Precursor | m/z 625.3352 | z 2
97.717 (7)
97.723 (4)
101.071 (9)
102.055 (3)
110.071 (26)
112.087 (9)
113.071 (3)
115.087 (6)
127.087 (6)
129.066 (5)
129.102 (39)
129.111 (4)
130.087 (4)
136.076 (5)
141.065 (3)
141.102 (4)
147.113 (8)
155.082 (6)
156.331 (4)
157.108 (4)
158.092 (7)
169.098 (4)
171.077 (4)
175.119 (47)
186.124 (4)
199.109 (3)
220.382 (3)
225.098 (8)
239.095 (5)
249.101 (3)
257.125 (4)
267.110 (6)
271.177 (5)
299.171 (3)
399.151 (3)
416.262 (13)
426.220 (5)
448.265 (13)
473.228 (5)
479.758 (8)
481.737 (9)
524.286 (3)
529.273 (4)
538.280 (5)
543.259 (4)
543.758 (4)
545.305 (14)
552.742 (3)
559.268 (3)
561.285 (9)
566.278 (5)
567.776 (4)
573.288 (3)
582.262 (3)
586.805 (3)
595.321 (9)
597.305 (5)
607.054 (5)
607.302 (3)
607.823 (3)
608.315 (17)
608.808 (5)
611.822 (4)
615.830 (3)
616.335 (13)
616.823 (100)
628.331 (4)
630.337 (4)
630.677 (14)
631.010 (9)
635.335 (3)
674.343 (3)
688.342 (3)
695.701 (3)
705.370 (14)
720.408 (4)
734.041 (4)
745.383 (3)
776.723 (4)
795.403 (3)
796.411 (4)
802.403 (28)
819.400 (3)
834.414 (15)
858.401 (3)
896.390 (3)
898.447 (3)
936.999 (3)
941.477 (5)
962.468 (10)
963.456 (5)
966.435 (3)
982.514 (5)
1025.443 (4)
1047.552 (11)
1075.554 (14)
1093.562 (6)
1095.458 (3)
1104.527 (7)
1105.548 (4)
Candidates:
* KYRGAEEQLR | 99%
Molecular formula: C53H88N18O17
Monoisotopic mass: 1248.6575 Da
Precursor error: -1.3 ppm
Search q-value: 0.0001
Residues whose order the peaks leave open: none
Annotation: 175.119 y1, 416.262 y3, 545.305 y4, 674.343 y5, 745.383 y6, 802.403 y7, 479.758 y8^2+, 561.285 y9^2+, 448.265 b3, 705.370 b6, 834.414 b7, 962.468 b8, 481.737 b8^2+, 1075.554 b9, 538.280 b9^2+, 157.108 y1-H2O, 158.092 y1-NH3, 271.177 y2-NH3, 941.477 y8-NH3, 688.342 b6-NH3, 473.228 b8-NH3^2+, 529.273 b9-H2O^2+, 1047.552 a9, 616.335 p-H2O^2+, 616.823 p-NH3^2+, 129.066 int GA, 101.071 imm Q, 102.055 imm E, 112.087 imm R-NH3, 136.076 imm Y

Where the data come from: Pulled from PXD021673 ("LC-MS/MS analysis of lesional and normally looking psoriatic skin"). Sample: Homo sapiens. Protease for the digest: trypsin. Mass spectrometer: Q Exactive. Fragmentation method: HCD.